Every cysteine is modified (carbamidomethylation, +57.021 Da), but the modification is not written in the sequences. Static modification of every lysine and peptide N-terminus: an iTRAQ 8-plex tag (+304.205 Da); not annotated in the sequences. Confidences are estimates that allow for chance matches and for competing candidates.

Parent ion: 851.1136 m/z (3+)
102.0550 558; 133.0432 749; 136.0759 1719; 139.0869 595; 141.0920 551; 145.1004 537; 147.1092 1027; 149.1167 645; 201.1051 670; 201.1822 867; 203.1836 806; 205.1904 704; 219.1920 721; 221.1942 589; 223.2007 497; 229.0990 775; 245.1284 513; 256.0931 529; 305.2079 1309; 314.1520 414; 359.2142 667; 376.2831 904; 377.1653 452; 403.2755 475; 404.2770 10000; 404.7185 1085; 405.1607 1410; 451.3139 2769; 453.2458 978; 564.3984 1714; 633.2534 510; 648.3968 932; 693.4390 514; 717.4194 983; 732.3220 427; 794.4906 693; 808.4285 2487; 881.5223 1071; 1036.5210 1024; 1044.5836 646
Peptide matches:
1. VPFCPMVGSEVYSTEIK - confident
Modifications: only the fixed ones; Elemental formula: C101[13C]14H183N25[15N]2O33S2; Calculated monoisotopic mass: 2550.3323 Da; Mass error: -5.2 ppm; Backbone bonds with an ion: 10 of 16; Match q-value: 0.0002; Observed mass: 2550.319 Da
Interpreted peaks:
102.0550 558 (immonium E); 133.0432 749 (immonium C(cam)); 136.0759 1719 (immonium Y); 139.0869 595 (?); 141.0920 551 (?); 145.1004 537 (?); 147.1092 1027 (?); 149.1167 645 (?); 201.1051 670 (internal-PM-CO); 201.1822 867 (?); 203.1836 806 (?); 205.1904 704 (?); 219.1920 721 (?); 221.1942 589 (?); 223.2007 497 (?); 229.0990 775 (internal-PM); 245.1284 513 (internal-PF); 256.0931 529 (?); 305.2079 1309 (whole tag); 314.1520 414 (?); 359.2142 667 (?); 376.2831 904 (a1); 377.1653 452 (?); 403.2755 475 (?); 404.2770 10000 (b1); 404.7185 1085 (?); 405.1607 1410 (?); 451.3139 2769 (y1); 453.2458 978 (?); 564.3984 1714 (y2); 633.2534 510 (?); 648.3968 932 (b3); 693.4390 514 (y3); 717.4194 983 (?); 732.3220 427 (?); 794.4906 693 (y4); 808.4285 2487 (b4); 881.5223 1071 (y5); 1036.5210 1024 (b6); 1044.5836 646 (y6)

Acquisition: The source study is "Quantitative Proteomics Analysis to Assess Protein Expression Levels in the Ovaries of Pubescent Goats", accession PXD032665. The sample material stems from Capra hircus. Recorded for this sample: strain: Anhui white goat; material: ovary; itraq mix: prepubertal and pubertal ovaries. Proteins were proteolysed with trypsin. Analysis was carried out on Q Exactive HF.